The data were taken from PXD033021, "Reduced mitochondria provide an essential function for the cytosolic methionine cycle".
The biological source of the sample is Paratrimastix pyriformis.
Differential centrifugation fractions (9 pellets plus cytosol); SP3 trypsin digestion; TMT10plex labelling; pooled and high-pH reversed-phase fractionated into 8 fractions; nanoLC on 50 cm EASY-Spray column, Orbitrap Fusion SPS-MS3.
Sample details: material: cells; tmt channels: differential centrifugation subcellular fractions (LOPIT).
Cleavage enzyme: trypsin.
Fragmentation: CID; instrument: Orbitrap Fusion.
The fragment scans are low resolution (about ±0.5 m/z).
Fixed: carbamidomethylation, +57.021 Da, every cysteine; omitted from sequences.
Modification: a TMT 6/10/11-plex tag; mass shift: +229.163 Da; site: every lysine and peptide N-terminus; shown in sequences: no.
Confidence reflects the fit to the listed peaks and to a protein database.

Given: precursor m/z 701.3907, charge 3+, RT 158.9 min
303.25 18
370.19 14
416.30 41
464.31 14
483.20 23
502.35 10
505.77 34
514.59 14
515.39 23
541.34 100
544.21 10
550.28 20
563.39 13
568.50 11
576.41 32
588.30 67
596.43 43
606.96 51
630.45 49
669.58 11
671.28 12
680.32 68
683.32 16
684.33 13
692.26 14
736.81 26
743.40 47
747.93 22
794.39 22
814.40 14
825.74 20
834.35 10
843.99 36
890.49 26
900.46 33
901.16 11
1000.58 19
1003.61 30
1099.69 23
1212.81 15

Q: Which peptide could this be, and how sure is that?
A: NMIPELTALM[Oxidation]IDVLQR, 0.99

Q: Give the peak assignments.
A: b8-18^2+ 541.34, b10^2+ 680.32, b3 or y10^2+ 588.30, b9^2+ 606.96, y5 630.45, y6 743.40, y3 416.30, b13^2+ 843.99, b14^2+ 900.46, y8 1003.61, y7 890.49, b11^2+ 736.81, y4 515.39, b8 1099.69, b12^2+ 794.39, b8^2+ 550.28, a7 1000.58, y2 303.25, b9 1212.81, b6^2+ 464.31, b5 or y14^2+ 814.40, y8^2+ 502.35

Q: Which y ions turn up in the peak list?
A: y2, y3, y4, y5, y6, y7 and y8.

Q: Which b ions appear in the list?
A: b6, b8, b9, b10, b11, b12, b13 and b14.

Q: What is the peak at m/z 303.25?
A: The peak at m/z 303.25 is y2: the last 2 residues (QR), charge 1+.